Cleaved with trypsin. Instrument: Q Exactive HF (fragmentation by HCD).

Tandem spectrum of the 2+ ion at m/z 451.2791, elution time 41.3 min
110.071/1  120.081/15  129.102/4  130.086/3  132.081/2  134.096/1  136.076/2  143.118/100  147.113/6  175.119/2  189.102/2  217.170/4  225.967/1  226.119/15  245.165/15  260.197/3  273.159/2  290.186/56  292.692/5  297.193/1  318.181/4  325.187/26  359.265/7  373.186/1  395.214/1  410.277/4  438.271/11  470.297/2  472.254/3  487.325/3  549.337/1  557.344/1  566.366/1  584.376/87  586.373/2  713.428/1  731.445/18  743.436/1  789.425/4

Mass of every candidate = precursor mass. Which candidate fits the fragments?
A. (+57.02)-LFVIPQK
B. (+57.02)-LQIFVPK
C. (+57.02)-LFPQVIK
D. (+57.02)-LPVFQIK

Option C. b and y ions matched in the spectrum: 5 for A, 2 for B, 8 for C and 3 for D.

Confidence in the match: high, 85%
Peak identities: a1 at 143.118, y5 at 584.376, a2 at 290.186, int. PQV at 325.187, y6 at 731.445, int. PQ at 226.119, immonium F at 120.081, int. PQVI at 438.271, y3 at 359.265, y1 at 147.113, y5²⁺ at 292.692, y1-H2O at 129.102, b2 at 318.181, y2 at 260.197, int. FPQV at 472.254, y1-NH3 at 130.086, y4 at 487.325, y4-NH3 at 470.297, int. FPQ at 373.186